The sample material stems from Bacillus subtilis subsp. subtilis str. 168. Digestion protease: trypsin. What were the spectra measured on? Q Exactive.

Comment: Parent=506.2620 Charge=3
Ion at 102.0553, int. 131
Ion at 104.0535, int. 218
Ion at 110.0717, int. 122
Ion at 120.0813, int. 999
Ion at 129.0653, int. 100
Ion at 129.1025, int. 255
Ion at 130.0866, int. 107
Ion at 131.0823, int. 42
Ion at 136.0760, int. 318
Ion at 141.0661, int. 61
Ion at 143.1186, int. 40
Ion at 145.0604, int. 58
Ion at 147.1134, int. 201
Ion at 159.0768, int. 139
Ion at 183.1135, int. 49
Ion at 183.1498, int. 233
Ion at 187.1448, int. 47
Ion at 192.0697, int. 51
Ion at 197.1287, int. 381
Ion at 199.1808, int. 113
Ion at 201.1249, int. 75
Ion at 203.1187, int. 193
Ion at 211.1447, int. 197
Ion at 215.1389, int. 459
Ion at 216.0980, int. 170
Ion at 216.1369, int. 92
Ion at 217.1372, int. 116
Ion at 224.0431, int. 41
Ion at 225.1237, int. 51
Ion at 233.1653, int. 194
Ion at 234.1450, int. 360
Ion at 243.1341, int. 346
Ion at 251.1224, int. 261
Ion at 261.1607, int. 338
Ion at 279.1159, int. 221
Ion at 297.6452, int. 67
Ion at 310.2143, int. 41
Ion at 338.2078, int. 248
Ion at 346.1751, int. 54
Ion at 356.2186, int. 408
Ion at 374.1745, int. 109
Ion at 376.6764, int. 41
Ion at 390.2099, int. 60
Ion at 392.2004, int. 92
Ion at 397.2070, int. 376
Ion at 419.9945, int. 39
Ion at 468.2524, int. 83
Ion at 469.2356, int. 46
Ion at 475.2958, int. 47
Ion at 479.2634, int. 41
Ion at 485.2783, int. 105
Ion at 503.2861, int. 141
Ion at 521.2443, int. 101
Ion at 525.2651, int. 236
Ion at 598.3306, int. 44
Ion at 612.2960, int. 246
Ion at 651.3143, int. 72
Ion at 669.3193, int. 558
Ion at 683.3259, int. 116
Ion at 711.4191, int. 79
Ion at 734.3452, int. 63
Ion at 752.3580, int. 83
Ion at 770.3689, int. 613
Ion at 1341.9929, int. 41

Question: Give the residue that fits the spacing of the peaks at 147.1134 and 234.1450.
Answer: The residue mass of serine (S) is 87.0320, which matches the gap of 87.0316.

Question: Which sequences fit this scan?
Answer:
* EIIFMITGSGAYSK - near certain

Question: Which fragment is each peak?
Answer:
102.0553: a1
104.0535: Imm-M
120.0813: Imm-F
129.0653: int GA
129.1025: y1-H2O
130.0866: y1-NH3
131.0823: int TG-CO
136.0760: Imm-Y
141.0661: int TG-H2O
145.0604: int GS
147.1134: y1
159.0768: int TG
215.1389: a2
216.0980: int SGA
216.1369: y2-H2O
225.1237: b2-H2O
233.1653: int IF-CO
234.1450: y2
243.1341: b2
251.1224: int FM-CO
261.1607: int IF
279.1159: int FM
297.6452: y6-H2O++
338.2078: b3-H2O
356.2186: b3
392.2004: int IFM
397.2070: y3
468.2524: y4
485.2783: b4-H2O
503.2861: b4
525.2651: y5
612.2960: y6
651.3143: y7-H2O
669.3193: y7
752.3580: y8-H2O
770.3689: y8

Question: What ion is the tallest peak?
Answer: m/z: 120.0813 | Ion: Imm-F | Description: the immonium ion of phenylalanine

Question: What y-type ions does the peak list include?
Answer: y1, y2, y3, y4, y5, y6, y7 and y8.